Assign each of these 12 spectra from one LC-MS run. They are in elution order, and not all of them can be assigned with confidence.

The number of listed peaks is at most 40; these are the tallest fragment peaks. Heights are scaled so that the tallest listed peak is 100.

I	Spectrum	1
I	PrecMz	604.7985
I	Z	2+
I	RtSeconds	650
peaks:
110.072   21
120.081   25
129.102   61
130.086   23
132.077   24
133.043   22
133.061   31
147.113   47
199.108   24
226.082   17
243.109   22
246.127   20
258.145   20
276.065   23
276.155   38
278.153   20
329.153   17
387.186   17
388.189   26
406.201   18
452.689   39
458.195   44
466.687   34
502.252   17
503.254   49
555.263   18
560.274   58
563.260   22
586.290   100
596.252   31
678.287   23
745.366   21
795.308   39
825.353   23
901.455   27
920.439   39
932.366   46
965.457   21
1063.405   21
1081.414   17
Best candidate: VTEQEW[+3.9949]REK
Reliability: unlikely
Other possibilities: REQC[+57.0215]KTEEK selected as M+1 (unlikely)
Another sequence also explains some of the peaks.
Peak annotations (first sequence): y1-H2O = 129.102; y1 = 147.113; y2 = 276.155; y1-NH3 = 130.086; y2-H2O = 258.145; y8^2 = 555.263

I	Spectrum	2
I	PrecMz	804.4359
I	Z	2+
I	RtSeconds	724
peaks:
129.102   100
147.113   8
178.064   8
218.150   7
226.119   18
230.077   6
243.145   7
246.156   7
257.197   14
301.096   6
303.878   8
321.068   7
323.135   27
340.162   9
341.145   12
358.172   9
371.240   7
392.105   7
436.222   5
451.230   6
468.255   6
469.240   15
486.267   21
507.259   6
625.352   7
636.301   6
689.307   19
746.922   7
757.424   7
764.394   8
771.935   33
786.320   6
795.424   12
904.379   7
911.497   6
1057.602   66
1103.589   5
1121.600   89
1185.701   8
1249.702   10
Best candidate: DNKKPFIKEAAM[+15.9949]AK selected as M+1
Reliability: confident
Other possibilities: n/a
Explained intensity: 73%
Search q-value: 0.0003
Order not shown by the fragments: D1-N2, P5-I7, A11-M12
Peak annotations: y1-H2O = 129.102; y10 = 1121.600; y10-CH4SO = 1057.602; p-CH4SO^2 = 771.935; b4 = 486.267; b4-NH3 = 469.240; b3-NH3 = 341.145; p-NH3^2 = 795.424; y11 = 1249.702; b3 = 358.172; b3-H2O = 340.162; y1 = 147.113; y7 = 764.394; y11-CH4SO = 1185.701; y2 = 218.150; y11^2 = 625.352; internal NKK = 371.240; b4-H2O = 468.255; y5 = 507.259; y6 = 636.301; b2 = 230.077; y10-H2O = 1103.589; y4 = 436.222

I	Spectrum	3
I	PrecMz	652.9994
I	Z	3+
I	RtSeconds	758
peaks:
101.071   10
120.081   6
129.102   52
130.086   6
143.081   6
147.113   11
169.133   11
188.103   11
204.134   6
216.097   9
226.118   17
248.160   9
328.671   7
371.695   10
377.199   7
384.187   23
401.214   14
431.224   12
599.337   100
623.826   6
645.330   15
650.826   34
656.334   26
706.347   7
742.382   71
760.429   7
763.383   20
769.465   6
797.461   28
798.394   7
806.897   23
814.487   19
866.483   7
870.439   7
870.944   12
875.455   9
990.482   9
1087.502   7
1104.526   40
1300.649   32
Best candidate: NTKSPQPVNDDNIRETK selected as M+1
Reliability: confident
Other possibilities: n/a
Explained intensity: 53%
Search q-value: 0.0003
Order not shown by the fragments: N1-T2, P5-Q6, P7-V8, N12-R14
Peak annotations: y1-H2O = 129.102; y9 = 1104.526; y11^2 = 650.826; y11 = 1300.649; b6 = 656.334; y14^2 = 806.897; y13^2 = 763.383; internal PQ = 226.118; b4 = 431.224; y15^2 = 870.944; y1 = 147.113; a2 = 188.103; Q immonium = 101.071; y8 = 990.482; y7 = 875.455; y2 = 248.160; b2 = 216.097; y12-NH3^2 = 706.347; y6 = 760.429; y3 = 377.199; y9-NH3 = 1087.502; b6^2 = 328.671; y1-NH3 = 130.086

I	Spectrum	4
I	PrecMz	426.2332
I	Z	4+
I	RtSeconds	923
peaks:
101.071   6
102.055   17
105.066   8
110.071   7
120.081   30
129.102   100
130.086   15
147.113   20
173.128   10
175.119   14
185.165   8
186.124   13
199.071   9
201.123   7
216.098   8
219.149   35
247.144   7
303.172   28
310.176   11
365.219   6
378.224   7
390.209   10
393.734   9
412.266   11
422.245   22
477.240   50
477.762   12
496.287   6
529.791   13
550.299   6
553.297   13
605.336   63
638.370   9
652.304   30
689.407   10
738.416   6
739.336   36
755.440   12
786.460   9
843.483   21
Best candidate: KLGQSESQGPPRAFAK selected as M+1
Reliability: probable
Other possibilities: n/a
Explained intensity: 42%
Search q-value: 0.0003
Order not shown by the fragments: K1-E6, S7-Q8, P11-A13, F14-A15
Peak annotations: y1-H2O = 129.102; F immonium = 120.081; y8^2 = 422.245; y8 = 843.483; y1 = 147.113; E immonium = 102.055; y1-NH3 = 130.086; y10^2 = 529.791; y9-NH3^2 = 477.762; y6 = 689.407; y7 = 786.460; y7^2 = 393.734; y2-NH3 = 201.123; Q immonium = 101.071; y3 = 365.219; b5-H2O = 496.287

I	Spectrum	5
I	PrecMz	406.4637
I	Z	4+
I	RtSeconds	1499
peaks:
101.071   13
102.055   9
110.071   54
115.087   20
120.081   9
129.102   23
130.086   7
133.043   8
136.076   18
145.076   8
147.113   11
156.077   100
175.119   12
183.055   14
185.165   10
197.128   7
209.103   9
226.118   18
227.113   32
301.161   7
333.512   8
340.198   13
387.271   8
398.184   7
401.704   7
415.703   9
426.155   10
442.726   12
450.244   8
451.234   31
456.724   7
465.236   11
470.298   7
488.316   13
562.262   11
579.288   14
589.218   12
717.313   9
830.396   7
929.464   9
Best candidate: C[+57.0215]GAHYKLVPQQLAH selected as M+1
Reliability: confident
Other possibilities: n/a
Explained intensity: 67%
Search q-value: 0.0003
Order not shown by the fragments: C1-H4, P9-Q11
Peak annotations: y1 = 156.077; H immonium = 110.071; y2 = 227.113; y4-NH3 = 451.234; y4-NH3^2 = 226.118; Y immonium = 136.076; y5-NH3 = 579.288; y3 = 340.198; Q immonium = 101.071; b5 = 589.218; b8^2 = 465.236; b4 = 426.155; y2-H2O = 209.103; b7^2 = 415.703; b6 = 717.313; b8 = 929.464; a1 = 133.043; y4-H2O = 450.244; b7 = 830.396; p-H2O^4 = 401.704; b8-NH3^2 = 456.724; internal VP = 197.128

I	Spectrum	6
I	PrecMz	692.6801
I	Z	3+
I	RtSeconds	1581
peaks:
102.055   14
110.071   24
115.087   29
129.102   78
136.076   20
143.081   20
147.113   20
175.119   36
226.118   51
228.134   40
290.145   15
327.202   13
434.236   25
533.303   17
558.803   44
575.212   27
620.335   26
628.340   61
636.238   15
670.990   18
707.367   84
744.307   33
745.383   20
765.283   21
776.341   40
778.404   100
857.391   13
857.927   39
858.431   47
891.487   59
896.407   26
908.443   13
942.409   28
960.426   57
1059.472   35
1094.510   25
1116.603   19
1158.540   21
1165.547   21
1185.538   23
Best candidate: KTSN[+0.9840]SQEPSPQLASSVASTR
Reliability: possible
Other possibilities: KTSNSQ[+0.9840]EPSPQLASSVASTR (unlikely)
The site of the modification is ambiguous.
Peak annotations (first sequence): y8 = 778.404; y7 = 707.367; y9 = 891.487; b9 = 960.426; internal PQ = 226.118; y11^2 = 558.803; b7 = 776.341; y1 = 175.119; b9-H2O = 942.409; y6 = 620.335; y4 = 434.236; b11 = 1185.538; y11 = 1116.603; y5 = 533.303; E immonium = 102.055

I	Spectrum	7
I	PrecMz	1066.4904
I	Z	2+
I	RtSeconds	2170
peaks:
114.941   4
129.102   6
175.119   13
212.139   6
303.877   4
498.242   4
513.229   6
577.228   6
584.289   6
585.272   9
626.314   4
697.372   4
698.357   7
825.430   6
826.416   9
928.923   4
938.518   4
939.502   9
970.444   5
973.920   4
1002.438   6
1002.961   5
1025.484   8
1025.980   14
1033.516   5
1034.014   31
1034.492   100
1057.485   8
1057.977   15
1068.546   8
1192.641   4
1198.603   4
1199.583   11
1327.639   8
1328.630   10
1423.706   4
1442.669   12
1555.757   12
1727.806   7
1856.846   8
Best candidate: KM[+15.9949]EGDLNEMEIQLSHAN[+0.9840]R
Reliability: probable
Other possibilities: n/a
Precursor error: -0.5 ppm
Explained intensity: 70%
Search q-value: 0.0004
Order not shown by the fragments: G4-D5, H15-N17
Peak annotations: p-CH4SO^2 = 1034.492; p-NH3^2 = 1057.977; y1 = 175.119; y13 = 1555.757; y12 = 1442.669; y10 = 1199.583; y11 = 1328.630; y5 = 585.272; y7 = 826.416; y8 = 939.502; y9 = 1068.546; y16 = 1856.846; p-H2O^2 = 1057.485; y6 = 698.357; y15 = 1727.806; b5 = 577.228; b5-CH4SO = 513.229; y17^2 = 1002.438; b2-CH4SO = 212.139; y17-CH4SO^2 = 970.444; y4 = 498.242; b6-CH4SO = 626.314; y16^2 = 928.923

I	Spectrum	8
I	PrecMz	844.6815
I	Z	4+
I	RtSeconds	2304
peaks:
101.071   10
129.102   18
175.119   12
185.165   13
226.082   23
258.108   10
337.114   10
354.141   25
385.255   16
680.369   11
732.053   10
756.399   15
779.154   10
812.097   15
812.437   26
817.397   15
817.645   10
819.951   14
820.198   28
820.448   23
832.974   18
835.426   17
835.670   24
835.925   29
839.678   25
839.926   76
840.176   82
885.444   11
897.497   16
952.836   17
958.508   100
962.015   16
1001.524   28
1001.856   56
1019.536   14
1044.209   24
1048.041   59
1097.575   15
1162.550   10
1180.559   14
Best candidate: ENQEPLRSPEVGDEEALRPLTKENQEPLR selected as M+2
Reliability: probable
Other possibilities: n/a
Explained intensity: 72%
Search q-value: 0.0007
Order not shown by the fragments: E1-N2, P5-E10, A16-K22, N24-E26, P27-L28
Peak annotations: y25^3 = 958.508; p-NH3^4 isotope = 840.176; p-NH3^4 = 839.926; y18^2 = 1048.041; y26^3 isotope = 1001.856; y26^3 = 1001.524; b3-H2O = 354.141; p-H2O^4 = 839.678; y27^3 = 1044.209; b2-H2O = 226.082; y14^2 = 832.974; y15^2 = 897.497; y3 = 385.255; y16^2 = 962.015; y19^2 = 1097.575; y6 = 756.399; y17^2 = 1019.536; b10 = 1180.559; y1 = 175.119; y7 = 885.444; internal PLRSPE = 680.369; y19^3 = 732.053; b10-H2O = 1162.550; internal QE = 258.108; Q immonium = 101.071

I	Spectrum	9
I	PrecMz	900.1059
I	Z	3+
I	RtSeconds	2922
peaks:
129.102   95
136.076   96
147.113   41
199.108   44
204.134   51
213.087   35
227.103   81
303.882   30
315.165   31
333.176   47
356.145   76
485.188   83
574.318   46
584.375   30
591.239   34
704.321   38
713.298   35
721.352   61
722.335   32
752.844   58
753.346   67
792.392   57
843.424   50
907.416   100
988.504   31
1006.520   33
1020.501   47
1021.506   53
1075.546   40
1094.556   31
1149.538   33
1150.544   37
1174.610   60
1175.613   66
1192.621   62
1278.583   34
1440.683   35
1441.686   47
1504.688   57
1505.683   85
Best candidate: ETYSQLGKVSVPEEELDAM[+15.9949]LQEGK selected as M+2
Reliability: confident
Other possibilities: n/a
Explained intensity: 96%
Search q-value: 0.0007
Order not shown by the fragments: E1-L6, G7-V9, S10-V11, L20-Q21
Peak annotations: y8 = 907.416; Y immonium = 136.076; y1-H2O = 129.102; y13 isotope = 1505.683; internal PEEE = 485.188; internal PE = 227.103; internal PEE = 356.145; y13^2 isotope = 753.346; b11-H2O isotope = 1175.613; b11 = 1192.621; y6 = 721.352; b11-H2O = 1174.610; y13^2 = 752.844; y7 = 792.392; y13 = 1504.688; y9 isotope = 1021.506; y2 = 204.134; y8-CH4SO = 843.424; y3 = 333.176; y13-CH4SO isotope = 1441.686; y9 = 1020.501; y5 = 574.318; internal PE-CO = 199.108; y1 = 147.113; b10-H2O = 1075.546; y12^2 = 704.321; y10 isotope = 1150.544; internal PEEELD = 713.298; y13-CH4SO = 1440.683; b2-H2O = 213.087; y11 = 1278.583; b5-H2O = 591.239; b9 = 1006.520; y10 = 1149.538; b6 = 722.335; b9-H2O = 988.504; y3-H2O = 315.165

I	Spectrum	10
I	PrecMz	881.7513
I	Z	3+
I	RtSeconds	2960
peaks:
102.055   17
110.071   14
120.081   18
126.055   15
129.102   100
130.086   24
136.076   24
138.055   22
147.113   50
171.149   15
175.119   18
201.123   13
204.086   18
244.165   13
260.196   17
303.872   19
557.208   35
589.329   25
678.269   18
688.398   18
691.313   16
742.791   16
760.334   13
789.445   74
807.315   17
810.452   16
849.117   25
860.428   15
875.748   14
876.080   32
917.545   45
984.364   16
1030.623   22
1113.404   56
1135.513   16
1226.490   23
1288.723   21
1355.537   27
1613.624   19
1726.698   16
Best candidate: AELSEGKC[+57.0215]AELEEELKTVTNNLK, carrying a calcium ion in place of two protons (+37.947 Da) at an undetermined site
Reliability: probable
Other possibilities: n/a
Peak annotations: y1-H2O = 129.102; y7 = 789.445; b10 = 1113.404; y1 = 147.113; y8 = 917.545; b10^2 = 557.208; p-NH3^3 = 876.080; b12 = 1355.537; y5 = 589.329; y1-NH3 = 130.086; b11 = 1226.490; y9 = 1030.623; y11 = 1288.723; b14 = 1613.624; b12^2 = 678.269; y6 = 688.398; E immonium = 102.055; b14^2 = 807.315; y2 = 260.196; b9 = 984.364; b20^2 = 1135.513; b13^2 = 742.791; b15 = 1726.698; p-H2O^3 = 875.748; internal LS = 201.123

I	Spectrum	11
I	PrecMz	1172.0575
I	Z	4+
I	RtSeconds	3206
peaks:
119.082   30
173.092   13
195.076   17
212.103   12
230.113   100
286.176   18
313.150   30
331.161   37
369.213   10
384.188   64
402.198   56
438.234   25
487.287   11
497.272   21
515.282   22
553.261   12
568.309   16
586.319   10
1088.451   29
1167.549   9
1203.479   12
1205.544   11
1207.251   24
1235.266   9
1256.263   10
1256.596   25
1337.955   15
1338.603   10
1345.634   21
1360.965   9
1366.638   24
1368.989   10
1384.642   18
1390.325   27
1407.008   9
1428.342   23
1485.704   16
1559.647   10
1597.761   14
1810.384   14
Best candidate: TQTAIASEDM[+15.9949]PNTLTEAEKLLTQHENIKNEIDNYEEDYQK selected as M+2
Reliability: probable
Other possibilities: n/a
Explained intensity: 73%
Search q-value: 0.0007
Order not shown by the fragments: T1-Q2, S7-D9, P11-L14, T15-L21, T22-K28, N29-I31, N33-E36, Y38-K40
Peak annotations: b2 = 230.113; b4-H2O = 384.188; b4 = 402.198; b3 = 331.161; b3-H2O = 313.150; y8 = 1088.451; y3 = 438.234; y31^3 isotope = 1256.596; y30^3 = 1207.251; y34^3 = 1366.638; b5 = 515.282; b5-H2O = 497.272; internal TAI = 286.176; b6-H2O = 568.309; y30^2 = 1810.384; y26^2 = 1597.761; internal TA = 173.092; y9 = 1203.479; b2-H2O = 212.103; y4 = 553.261; y19^2 = 1205.544; a5 = 487.287; b6 = 586.319; y12 = 1559.647; y31^3 = 1256.263

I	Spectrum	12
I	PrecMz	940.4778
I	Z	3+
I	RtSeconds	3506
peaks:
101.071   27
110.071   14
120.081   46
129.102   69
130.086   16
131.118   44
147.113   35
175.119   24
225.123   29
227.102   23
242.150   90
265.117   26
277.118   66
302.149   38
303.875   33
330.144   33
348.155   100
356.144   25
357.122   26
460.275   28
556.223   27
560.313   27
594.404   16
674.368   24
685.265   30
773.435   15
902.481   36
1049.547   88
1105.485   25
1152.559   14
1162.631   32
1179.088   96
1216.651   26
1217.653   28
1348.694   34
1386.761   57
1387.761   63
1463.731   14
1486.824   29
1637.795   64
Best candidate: EFAIPEEEAEWVGLTLEEAIEKQR selected as M+3
Reliability: probable
Other possibilities: n/a
Explained intensity: 38%
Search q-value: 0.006
Order not shown by the fragments: E1-F2, I4-V12, G13-L14, T15-I20, E21-Q23
Peak annotations: b3 = 348.155; b2 = 277.118; y12 isotope = 1387.761; y12 = 1386.761; F immonium = 120.081; b3-H2O = 330.144; internal PEEEAE = 685.265; y10 isotope = 1217.653; Q immonium = 101.071; internal PEEEA = 556.223; y4 = 560.313; y10 = 1216.651; internal PEE = 356.144; y1 = 175.119

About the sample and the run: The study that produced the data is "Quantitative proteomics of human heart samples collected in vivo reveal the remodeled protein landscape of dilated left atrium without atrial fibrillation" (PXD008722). Species: Homo sapiens. Proteolysis: trypsin. How were the spectra acquired? On Q Exactive, using HCD.